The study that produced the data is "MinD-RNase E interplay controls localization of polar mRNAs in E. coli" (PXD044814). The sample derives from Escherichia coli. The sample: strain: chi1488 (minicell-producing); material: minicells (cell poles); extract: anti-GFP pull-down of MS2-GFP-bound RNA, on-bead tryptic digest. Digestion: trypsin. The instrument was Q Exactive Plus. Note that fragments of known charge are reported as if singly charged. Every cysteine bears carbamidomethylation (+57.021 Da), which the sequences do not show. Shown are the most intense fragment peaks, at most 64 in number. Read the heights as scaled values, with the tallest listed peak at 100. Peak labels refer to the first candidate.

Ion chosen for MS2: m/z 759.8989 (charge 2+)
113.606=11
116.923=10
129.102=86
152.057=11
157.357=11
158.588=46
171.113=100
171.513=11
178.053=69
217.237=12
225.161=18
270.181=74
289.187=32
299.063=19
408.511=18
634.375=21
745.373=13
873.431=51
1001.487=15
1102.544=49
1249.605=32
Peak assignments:
ion	m/z
b2	171.113
b3	270.181
y3	289.187
y8	745.373
y10	873.431
y11	1001.487
y12	1102.544
y13	1249.605
Sequences that fit:
1) VAVFTQGANAEAAKAA, 0.90
Modified residues: none
Elemental formula: C66H107N19O22
Precursor error: -0.4 ppm
Share of listed intensity explained: 52%
Taxon: Escherichia coli
Neutral mass: 1517.783 Da
Cleavage: one end was not made by the enzyme